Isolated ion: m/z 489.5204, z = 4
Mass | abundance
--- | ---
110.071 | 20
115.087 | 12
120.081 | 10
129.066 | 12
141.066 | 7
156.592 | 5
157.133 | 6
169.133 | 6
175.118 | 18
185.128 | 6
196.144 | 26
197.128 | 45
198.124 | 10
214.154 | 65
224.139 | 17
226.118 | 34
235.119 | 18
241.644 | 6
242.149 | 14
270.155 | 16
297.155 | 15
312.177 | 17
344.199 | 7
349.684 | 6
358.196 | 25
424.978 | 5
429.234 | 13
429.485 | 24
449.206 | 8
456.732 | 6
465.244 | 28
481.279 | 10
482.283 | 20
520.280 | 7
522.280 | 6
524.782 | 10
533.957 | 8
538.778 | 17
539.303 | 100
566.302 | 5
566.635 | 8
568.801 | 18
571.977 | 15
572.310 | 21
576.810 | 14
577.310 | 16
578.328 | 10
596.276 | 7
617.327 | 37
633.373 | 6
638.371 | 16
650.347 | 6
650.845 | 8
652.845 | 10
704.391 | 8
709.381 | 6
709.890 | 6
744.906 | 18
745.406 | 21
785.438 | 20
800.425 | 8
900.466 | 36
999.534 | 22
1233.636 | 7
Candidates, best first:
1. QLPQALAPHVDFVGGLHR (confident, 99%)
Modified residues: none | Elemental formula: C89H139N27O23 | Calculated monoisotopic mass: 1954.0537 Da | Precursor mass error: -0.6 ppm | Share of listed intensity explained: 75% | Cleavages seen: 14 of 17 | Protein: Tripeptidyl-peptidase 1 (TPP1, O14773) | Residues: 158-175
Fragment ions:
- 110.07: imm. H
- 120.08: imm. F
- 156.59: y2(2+)
- 157.13: internal AL-CO
- 175.12: y1
- 185.13: internal AL
- 198.12: internal PQ-CO
- 214.15: a2
- 224.14: b2-H2O
- 226.12: internal PQ
- 235.12: internal PH
- 241.64: y4(2+)
- 242.15: b2
- 270.16: y5(2+)
- 297.16: internal PQA
- 312.18: y2
- 429.23: y16(4+)
- 429.49: y16(4+) M+1
- 481.28: internal PQALA
- 482.28: y4
- 520.28: b5-H2O
- 522.28: y5-NH3
- 539.30: y5
- 568.80: y10(2+)
- 571.98: y16(3+)
- 572.31: y16(3+) M+1
- 576.81: b11-H2O(2+)
- 577.31: b11-H2O(2+) M+1
- 578.33: internal PQALAP
- 596.28: internal PHVDF
- 617.33: y11(2+)
- 633.37: b6-H2O
- 638.37: y6
- 650.35: b12-H2O(2+)
- 650.85: b12-H2O(2+) M+1
- 652.85: y12(2+)
- 709.38: y13(2+)
- 744.91: y14(2+)
- 745.41: y14(2+) M+1
- 785.44: y7
- 800.43: y15-NH3(2+)
- 900.47: y8
- 999.53: y9
- 1233.64: y11

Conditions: The biological source of the sample is Homo sapiens. The spectra were recorded with HCD fragmentation.